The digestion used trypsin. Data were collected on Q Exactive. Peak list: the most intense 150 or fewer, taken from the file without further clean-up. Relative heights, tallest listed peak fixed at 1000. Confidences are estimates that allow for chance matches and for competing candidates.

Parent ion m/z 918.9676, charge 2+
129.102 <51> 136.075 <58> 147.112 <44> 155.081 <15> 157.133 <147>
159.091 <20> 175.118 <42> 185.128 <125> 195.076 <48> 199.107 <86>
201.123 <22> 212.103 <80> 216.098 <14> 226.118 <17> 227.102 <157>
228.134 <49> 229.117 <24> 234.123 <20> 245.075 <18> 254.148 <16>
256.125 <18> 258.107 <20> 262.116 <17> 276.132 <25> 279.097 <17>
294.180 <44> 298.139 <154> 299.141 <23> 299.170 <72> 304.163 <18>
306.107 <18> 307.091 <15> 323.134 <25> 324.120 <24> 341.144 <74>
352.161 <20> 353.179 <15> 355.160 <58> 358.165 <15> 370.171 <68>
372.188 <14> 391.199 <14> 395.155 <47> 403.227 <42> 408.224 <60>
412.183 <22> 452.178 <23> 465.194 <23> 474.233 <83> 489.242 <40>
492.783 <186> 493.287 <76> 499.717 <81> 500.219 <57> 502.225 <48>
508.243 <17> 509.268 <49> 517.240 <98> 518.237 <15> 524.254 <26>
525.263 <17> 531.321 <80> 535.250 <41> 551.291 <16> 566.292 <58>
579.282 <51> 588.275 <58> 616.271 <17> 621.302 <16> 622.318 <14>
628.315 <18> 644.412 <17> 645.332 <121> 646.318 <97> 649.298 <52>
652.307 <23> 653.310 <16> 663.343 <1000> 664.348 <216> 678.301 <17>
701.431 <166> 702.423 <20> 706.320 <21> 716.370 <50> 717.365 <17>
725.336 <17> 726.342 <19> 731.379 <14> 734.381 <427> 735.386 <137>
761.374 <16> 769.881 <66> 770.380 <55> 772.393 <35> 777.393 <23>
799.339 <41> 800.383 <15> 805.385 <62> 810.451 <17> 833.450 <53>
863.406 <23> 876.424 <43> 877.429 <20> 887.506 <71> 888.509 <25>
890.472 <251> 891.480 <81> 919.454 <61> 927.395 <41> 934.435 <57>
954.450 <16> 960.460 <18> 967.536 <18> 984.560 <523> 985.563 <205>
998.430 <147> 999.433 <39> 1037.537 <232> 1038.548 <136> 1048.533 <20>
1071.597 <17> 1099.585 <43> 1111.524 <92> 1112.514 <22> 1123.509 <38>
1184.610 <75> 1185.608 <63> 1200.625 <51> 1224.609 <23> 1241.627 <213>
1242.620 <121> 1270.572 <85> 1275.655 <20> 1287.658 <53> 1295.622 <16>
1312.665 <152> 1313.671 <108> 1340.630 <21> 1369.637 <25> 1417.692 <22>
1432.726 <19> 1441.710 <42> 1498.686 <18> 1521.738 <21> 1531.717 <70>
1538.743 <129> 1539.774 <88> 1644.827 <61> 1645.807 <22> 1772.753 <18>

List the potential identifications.
AINPEAGFFGVAPGTNFK
How sure: near certain

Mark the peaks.
y1 at 147.112, y2 at 294.180, y3 at 408.224, y4 at 509.268, y5 at 566.292, y6 at 663.343, y7 at 734.381, y8 at 833.450, y9 at 890.472, y10 at 1037.537, y11 at 1184.610, y12 at 1241.627, y13 at 1312.665, y14 at 1441.710, y15^2 at 769.881, b2 at 185.128, b3 at 299.170, b5 at 525.263, y1-H2O at 129.102, y3-NH3 at 391.199, y6-H2O at 645.332, y6-NH3 at 646.318, y7-H2O at 716.370, y12-NH3 at 1224.609, y15-NH3 at 1521.738, y15-NH3^2 at 761.374, b5-NH3 at 508.243, a2 at 157.133, internal-PG at 155.081, internal-PE-CO at 199.107, internal-NP at 212.103, internal-TN at 216.098, internal-APG at 226.118, internal-PE at 227.102, internal-IN at 228.134, internal-NF-CO at 234.123, internal-EAG at 258.107, internal-NF at 262.116, internal-AGF at 276.132, internal-PEA at 298.139, internal-FGV at 304.163, internal-NPE-H2O at 323.134, internal-NPE at 341.144, internal-PEAG at 355.160, internal-PGTN at 370.171, internal-NPEA at 412.183, internal-PEAGF at 502.225, internal-PGTNF at 517.240, internal-PEAGFF at 649.298, internal-PEA+i at 299.141, y6+i at 664.348, y7+i at 735.386, y15^2+i at 770.380, y9+i at 891.480, y10+i at 1038.548, y11+i at 1185.608, y12+i at 1242.620, y13+i at 1313.671

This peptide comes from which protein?
phosphoenolpyruvate carboxykinase (GTP) (MEDL_62354, A0A8S3UX75), residues 435 to 452 (shared; other genes: 1).